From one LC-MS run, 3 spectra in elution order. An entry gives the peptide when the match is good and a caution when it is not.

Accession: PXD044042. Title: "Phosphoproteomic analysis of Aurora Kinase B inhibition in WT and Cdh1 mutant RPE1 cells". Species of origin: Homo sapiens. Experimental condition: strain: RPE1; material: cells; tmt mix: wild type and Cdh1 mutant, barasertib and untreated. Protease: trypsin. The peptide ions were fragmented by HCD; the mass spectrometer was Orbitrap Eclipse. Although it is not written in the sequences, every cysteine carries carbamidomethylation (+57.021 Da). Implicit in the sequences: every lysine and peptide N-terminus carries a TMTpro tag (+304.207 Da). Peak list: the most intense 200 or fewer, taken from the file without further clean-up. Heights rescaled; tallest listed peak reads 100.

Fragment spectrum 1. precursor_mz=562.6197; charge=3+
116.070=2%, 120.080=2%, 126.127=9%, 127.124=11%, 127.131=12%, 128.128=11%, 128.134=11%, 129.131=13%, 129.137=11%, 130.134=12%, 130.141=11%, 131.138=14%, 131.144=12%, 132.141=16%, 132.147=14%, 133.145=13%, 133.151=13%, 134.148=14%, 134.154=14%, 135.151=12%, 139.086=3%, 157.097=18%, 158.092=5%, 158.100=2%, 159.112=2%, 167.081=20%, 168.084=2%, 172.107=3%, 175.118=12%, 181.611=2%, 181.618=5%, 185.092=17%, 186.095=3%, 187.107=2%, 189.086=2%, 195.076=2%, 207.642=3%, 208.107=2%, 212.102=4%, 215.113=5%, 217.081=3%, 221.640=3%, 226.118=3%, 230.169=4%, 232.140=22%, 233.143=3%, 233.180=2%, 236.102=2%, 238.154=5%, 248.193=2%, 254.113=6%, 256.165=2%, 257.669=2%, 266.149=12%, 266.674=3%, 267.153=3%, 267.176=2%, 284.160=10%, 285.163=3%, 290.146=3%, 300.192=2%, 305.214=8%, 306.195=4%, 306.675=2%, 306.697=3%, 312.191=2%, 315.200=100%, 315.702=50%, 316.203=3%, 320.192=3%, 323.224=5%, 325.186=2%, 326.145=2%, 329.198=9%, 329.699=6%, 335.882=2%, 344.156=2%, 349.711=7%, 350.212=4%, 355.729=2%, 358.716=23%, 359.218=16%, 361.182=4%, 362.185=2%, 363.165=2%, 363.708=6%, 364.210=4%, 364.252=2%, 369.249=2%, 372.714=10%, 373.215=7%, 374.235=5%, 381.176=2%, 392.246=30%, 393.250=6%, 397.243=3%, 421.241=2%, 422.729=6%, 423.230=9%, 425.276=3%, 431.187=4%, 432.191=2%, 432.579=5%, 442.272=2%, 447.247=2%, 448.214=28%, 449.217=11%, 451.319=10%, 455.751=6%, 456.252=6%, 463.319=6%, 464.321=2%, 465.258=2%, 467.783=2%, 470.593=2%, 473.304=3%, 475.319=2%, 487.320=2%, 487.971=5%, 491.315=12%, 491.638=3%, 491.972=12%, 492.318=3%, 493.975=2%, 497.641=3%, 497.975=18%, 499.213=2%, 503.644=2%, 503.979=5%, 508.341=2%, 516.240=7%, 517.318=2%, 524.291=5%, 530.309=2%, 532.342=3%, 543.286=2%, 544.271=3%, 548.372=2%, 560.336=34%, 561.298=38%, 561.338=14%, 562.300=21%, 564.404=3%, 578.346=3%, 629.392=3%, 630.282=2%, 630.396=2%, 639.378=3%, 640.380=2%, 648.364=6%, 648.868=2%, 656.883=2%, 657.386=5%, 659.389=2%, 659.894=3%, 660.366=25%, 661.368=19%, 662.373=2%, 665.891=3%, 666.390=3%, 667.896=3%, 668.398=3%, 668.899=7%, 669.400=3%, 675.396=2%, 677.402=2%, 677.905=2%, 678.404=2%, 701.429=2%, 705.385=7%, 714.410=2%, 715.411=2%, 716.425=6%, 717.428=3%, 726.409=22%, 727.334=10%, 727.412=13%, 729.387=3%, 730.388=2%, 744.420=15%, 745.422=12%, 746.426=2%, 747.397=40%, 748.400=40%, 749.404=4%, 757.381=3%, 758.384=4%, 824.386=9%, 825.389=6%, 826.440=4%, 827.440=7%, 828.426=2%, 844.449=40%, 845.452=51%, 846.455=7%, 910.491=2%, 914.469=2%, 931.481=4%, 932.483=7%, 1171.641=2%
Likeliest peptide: SVS[Phospho]PSPSVLSEGR (95%)
Elemental formula: C62[13C]7H118N17[15N]2O27P
Species: Homo sapiens
Peak labels:
175.118	y_1
232.140	y_2
361.182	y_3
448.214	y_4
660.366	y_6
747.397	y_7
844.449	y_8
422.729	y_8^2
931.481	y_9
392.246	b_1
491.315	b_2
158.092	y_1-NH3
215.113	y_2-NH3
344.156	y_3-NH3
431.187	y_4-NH3
543.286	y_5-H2O
544.271	y_5-NH3
729.387	y_7-H2O
826.440	y_8-H2O
473.304	b_2-H2O
560.336	b_3-H3PO4
657.386	b_4-H3PO4
744.420	b_5-H3PO4
824.386	b_5-H2O
364.252	a_1
463.319	a_2
266.149	PSV-H2O internal
284.160	PSV internal
300.192	SVL internal
397.243	PSVL internal
305.214	whole tag
126.127	reporter
127.124	reporter
127.131	reporter
128.128	reporter
128.134	reporter
129.131	reporter
129.137	reporter
130.134	reporter
130.141	reporter
131.138	reporter
131.144	reporter
132.141	reporter
132.147	reporter
133.145	reporter
133.151	reporter
134.148	reporter
134.154	reporter
135.151	reporter
233.143	y_2 13C
267.153	PSV-H2O internal 13C
285.163	PSV internal 13C
362.185	y_3 13C
393.250	b_1 13C
432.191	y_4-NH3 13C
449.217	y_4 13C
464.321	a_2 13C
492.318	b_2 13C
561.338	b_3-H3PO4 13C
661.368	y_6 13C
662.373	y_6 13C2
730.388	y_7-H2O 13C
745.422	b_5-H3PO4 13C
746.426	b_5-H3PO4 13C2
825.389	b_5-H2O 13C

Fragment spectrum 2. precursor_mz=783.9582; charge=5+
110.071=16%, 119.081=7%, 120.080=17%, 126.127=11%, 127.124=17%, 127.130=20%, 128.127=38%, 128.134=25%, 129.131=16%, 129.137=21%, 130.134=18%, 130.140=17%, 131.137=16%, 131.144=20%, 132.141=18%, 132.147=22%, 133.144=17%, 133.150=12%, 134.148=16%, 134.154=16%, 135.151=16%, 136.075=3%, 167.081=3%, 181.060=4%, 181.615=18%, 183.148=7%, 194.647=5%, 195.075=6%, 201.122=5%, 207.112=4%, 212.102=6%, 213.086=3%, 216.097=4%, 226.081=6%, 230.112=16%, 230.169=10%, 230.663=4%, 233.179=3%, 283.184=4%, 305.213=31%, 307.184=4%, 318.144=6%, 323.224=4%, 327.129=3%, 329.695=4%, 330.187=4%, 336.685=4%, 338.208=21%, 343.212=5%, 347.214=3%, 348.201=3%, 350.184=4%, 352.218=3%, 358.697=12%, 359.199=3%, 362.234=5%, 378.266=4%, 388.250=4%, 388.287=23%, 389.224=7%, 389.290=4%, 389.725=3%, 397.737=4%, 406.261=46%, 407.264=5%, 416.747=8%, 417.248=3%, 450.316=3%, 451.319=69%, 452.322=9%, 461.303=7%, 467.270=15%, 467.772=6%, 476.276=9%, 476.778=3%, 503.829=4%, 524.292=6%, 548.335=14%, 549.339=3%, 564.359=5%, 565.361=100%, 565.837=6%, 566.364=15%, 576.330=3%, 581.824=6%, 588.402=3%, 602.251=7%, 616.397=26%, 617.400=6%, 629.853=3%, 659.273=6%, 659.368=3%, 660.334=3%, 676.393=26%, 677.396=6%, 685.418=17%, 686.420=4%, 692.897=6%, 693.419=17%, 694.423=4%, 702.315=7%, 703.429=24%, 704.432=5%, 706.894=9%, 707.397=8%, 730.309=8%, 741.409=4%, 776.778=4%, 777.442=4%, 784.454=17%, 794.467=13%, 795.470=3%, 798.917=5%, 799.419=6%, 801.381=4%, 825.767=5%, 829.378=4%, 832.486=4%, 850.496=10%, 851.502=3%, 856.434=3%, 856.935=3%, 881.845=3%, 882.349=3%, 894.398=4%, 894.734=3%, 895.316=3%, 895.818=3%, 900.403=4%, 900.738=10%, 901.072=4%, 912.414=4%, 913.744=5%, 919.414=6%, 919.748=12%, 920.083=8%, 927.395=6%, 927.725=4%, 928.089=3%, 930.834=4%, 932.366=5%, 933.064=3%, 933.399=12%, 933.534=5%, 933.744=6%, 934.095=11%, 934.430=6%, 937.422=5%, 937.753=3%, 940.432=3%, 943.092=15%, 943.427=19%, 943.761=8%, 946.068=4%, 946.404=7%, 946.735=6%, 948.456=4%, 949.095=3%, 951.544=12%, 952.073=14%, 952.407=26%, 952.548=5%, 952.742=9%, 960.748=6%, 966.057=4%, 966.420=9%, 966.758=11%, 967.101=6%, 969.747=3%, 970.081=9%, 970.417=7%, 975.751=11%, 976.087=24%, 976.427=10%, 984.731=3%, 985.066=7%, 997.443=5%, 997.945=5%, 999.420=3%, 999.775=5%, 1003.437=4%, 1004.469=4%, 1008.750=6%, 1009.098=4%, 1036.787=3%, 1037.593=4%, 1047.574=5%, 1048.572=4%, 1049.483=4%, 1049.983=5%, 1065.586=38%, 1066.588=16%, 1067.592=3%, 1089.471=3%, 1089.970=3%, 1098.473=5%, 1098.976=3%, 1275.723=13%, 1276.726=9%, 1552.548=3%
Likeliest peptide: TPLSFTNPLHS[Phospho]DDS[Phospho]DSDERNSDGAVTQNK (85%); TPLSFTNPLHS[Phospho]DDSDS[Phospho]DERNSDGAVTQNK (10%)
Elemental formula: C144[13C]14H251N41[15N]4O66P2
Species: Homo sapiens
Peak labels, assuming the first:
451.319	y_1
565.361	y_2
283.184	y_2^2
693.419	y_3
347.214	y_3^2
794.467	y_4
397.737	y_4^2
406.261	b_1
616.397	b_3
703.429	b_4
850.496	b_5
951.544	b_6
1065.586	b_7
1275.723	b_9
706.894	b_10^2
984.731	b_23^3
548.335	y_2-NH3
676.393	y_3-NH3
777.442	y_4-NH3
389.224	y_4-NH3^2
685.418	b_4-H2O
832.486	b_5-H2O
933.534	b_6-H2O
1047.574	b_7-H2O
741.409	b_11-H3PO4^2
798.917	b_12-H3PO4^2
856.434	b_13-H3PO4^2
997.443	b_15-H3PO4^2
1098.473	b_17-H3PO4^2
378.266	a_1
588.402	a_3
1037.593	a_7
201.122	LS internal
212.102	NP internal
216.097	TN internal
230.112	TQ internal
348.201	PLH internal
660.334	PLSFTN internal
110.071	immonium H
120.080	immonium F
305.213	whole tag
126.127	reporter
127.124	reporter
127.130	reporter
128.127	reporter
128.134	reporter
129.131	reporter
129.137	reporter
130.134	reporter
130.140	reporter
131.137	reporter
131.144	reporter
132.141	reporter
132.147	reporter
133.144	reporter
133.150	reporter
134.148	reporter
134.154	reporter
135.151	reporter
389.725	y_4-NH3^2 13C
407.264	b_1 13C
452.322	y_1 13C
549.339	y_2-NH3 13C
566.364	y_2 13C
617.400	b_3 13C
677.396	y_3-NH3 13C
686.420	b_4-H2O 13C
694.423	y_3 13C
704.432	b_4 13C
707.397	b_10^2 13C
795.470	y_4 13C
799.419	b_12-H3PO4^2 13C
851.502	b_5 13C
856.935	b_13-H3PO4^2 13C
952.548	b_6 13C
985.066	b_23^3 13C
997.945	b_15-H3PO4^2 13C
1048.572	b_7-H2O 13C
1066.588	b_7 13C
1067.592	b_7 13C2
1098.976	b_17-H3PO4^2 13C
1276.726	b_9 13C

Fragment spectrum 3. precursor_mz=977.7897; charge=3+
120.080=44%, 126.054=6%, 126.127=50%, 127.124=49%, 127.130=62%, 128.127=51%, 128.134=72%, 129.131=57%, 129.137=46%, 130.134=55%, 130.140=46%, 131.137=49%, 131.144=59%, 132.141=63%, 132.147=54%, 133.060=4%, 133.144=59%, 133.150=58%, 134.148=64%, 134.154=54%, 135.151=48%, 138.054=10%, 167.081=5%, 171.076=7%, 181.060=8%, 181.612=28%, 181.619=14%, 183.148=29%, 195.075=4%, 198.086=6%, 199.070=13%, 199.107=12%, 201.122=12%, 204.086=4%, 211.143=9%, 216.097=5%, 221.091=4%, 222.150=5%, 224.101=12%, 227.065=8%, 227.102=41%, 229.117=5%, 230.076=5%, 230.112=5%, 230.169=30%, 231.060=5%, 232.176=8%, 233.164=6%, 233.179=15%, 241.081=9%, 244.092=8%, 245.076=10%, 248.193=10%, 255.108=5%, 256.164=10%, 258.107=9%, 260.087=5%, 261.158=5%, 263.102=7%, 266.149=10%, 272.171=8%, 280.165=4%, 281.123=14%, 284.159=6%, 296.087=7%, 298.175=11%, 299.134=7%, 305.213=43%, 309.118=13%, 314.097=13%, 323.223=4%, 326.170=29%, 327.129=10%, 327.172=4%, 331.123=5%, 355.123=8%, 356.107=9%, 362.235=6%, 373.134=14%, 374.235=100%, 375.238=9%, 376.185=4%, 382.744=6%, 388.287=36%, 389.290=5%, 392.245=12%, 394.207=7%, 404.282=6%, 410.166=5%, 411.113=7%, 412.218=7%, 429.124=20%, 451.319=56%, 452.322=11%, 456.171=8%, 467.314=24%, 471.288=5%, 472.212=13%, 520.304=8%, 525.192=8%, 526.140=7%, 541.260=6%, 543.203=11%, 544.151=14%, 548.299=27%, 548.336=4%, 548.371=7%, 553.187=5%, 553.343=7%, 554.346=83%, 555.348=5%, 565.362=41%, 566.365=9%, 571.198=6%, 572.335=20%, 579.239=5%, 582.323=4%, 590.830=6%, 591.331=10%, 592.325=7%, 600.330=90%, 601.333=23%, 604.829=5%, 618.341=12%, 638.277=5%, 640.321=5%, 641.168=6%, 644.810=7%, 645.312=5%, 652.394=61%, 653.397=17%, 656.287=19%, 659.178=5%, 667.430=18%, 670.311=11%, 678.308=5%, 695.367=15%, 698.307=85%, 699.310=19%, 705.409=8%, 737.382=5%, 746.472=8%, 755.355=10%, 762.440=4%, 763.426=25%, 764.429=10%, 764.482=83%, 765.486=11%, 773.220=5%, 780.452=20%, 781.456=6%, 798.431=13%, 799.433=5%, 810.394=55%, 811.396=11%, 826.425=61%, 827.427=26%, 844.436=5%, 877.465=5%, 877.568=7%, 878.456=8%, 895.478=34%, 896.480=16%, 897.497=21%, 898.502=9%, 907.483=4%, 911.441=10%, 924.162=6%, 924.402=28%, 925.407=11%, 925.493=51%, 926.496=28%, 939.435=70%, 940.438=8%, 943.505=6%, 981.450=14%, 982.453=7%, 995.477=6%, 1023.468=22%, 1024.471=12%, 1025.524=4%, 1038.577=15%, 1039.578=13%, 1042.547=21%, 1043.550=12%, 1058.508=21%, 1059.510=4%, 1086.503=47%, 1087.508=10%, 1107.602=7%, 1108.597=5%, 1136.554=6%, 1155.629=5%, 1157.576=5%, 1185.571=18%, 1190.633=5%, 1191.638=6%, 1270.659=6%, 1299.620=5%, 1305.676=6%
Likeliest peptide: S[Phospho]PEPEVLS[Phospho]TQEDLFDQSNK (75%); S[Phospho]PEPEVLST[Phospho]QEDLFDQSNK (25%)
Species: Homo sapiens
Peak labels, assuming the first:
451.319	y_1
565.362	y_2
652.394	y_3
780.452	y_4
895.478	y_5
1042.547	y_6
1155.629	y_7
1270.659	y_8
472.212	b_1
698.307	b_3
924.402	b_5
1023.468	b_6
1136.554	b_7
548.336	y_2-NH3
762.440	y_4-H2O
763.426	y_4-NH3
877.465	y_5-H2O
878.456	y_5-NH3
1025.524	y_6-NH3
995.477	y_14-H2O^2
471.288	b_2-H3PO4
600.330	b_3-H3PO4
826.425	b_5-H3PO4
925.493	b_6-H3PO4
1038.577	b_7-H3PO4
670.311	a_3
326.170	PEV internal
331.123	DQS internal
355.123	QED-H2O internal
373.134	QED internal
376.185	DLF internal
120.080	immonium F
305.213	whole tag
126.127	reporter
127.124	reporter
127.130	reporter
128.127	reporter
128.134	reporter
129.131	reporter
129.137	reporter
130.134	reporter
130.140	reporter
131.137	reporter
131.144	reporter
132.141	reporter
132.147	reporter
133.144	reporter
133.150	reporter
134.148	reporter
134.154	reporter
135.151	reporter
327.172	PEV internal 13C
452.322	y_1 13C
566.365	y_2 13C
601.333	b_3-H3PO4 13C
653.397	y_3 13C
699.310	b_3 13C
764.429	y_4-NH3 13C
781.456	y_4 13C
827.427	b_5-H3PO4 13C
896.480	y_5 13C
925.407	b_5 13C
926.496	b_6-H3PO4 13C
1024.471	b_6 13C
1039.578	b_7-H3PO4 13C
1043.550	y_6 13C